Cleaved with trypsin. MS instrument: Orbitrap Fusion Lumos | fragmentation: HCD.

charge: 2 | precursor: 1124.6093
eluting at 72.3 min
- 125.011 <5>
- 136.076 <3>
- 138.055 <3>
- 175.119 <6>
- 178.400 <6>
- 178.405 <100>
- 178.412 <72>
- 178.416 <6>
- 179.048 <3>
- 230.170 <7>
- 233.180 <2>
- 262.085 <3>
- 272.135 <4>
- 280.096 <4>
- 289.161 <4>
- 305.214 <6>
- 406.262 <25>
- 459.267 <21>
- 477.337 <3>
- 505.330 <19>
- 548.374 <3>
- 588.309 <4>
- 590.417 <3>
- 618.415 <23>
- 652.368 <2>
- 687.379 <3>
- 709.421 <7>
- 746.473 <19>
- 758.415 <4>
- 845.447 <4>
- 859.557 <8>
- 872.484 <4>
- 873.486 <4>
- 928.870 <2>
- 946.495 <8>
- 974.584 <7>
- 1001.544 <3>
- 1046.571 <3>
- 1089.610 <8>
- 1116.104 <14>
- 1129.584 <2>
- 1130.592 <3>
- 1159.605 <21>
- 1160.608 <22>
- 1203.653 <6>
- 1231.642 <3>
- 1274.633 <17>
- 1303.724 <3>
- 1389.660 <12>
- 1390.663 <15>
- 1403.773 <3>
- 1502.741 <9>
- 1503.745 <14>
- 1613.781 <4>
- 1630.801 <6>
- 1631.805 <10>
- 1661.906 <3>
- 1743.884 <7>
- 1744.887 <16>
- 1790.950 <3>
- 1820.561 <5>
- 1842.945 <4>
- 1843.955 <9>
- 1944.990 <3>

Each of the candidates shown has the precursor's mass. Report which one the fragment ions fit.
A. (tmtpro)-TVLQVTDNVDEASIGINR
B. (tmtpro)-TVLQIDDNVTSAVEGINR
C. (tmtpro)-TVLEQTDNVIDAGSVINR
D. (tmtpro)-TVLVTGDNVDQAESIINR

Option B: (tmtpro)-TVLQIDDNVTSAVEGINR. Matched b and y ions by option: 11 for A, 24 for B, 8 for C and 8 for D.

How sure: 99%
Interpreted peaks: {"175.12": "y1", "272.14": "y2-NH3", "289.16": "y2", "305.21": "whole tag", "406.26": "b1", "459.27": "y4", "477.34": "a2", "505.33": "b2", "588.31": "y5", "590.42": "a3", "618.42": "b3", "687.38": "y6", "746.47": "b4", "758.42": "y7", "845.45": "y8", "859.56": "b5", "946.50": "y9", "974.58": "b6", "1089.61": "b7", "1116.10": "prec-NH3++", "1159.61": "y11", "1160.61": "y11 isotope", "1203.65": "b8", "1274.63": "y12", "1389.66": "y13", "1390.66": "y13 isotope", "1403.77": "b10", "1502.74": "y14", "1503.75": "y14 isotope", "1613.78": "y15-NH3", "1630.80": "y15", "1631.81": "y15 isotope", "1743.88": "y16", "1842.95": "y17"}